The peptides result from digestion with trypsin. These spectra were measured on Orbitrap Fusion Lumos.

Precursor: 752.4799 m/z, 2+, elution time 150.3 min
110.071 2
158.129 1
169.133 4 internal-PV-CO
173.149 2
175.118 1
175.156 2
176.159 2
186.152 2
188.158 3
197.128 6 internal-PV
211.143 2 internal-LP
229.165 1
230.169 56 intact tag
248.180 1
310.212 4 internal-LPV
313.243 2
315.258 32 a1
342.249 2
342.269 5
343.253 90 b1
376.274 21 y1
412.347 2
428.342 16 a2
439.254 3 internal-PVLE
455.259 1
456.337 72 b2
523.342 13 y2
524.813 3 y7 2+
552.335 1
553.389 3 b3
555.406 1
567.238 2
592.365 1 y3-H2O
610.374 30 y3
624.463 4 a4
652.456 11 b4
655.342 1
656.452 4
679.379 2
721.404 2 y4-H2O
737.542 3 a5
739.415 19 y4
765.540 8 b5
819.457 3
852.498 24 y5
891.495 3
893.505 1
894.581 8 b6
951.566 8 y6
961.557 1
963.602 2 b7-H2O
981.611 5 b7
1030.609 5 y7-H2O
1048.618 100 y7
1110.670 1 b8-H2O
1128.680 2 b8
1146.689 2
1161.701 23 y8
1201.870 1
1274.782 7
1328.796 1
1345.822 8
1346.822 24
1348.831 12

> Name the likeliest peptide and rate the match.
- [TMT6plex]-LLPVLESFK[TMT6plex] (confident)

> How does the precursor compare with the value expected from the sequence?
That is an error of -1.7 ppm, since the calculated m/z is 752.4812.

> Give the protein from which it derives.
Apolipoprotein A-I (APOA1, A0ABI7YH13), residues 291 to 299.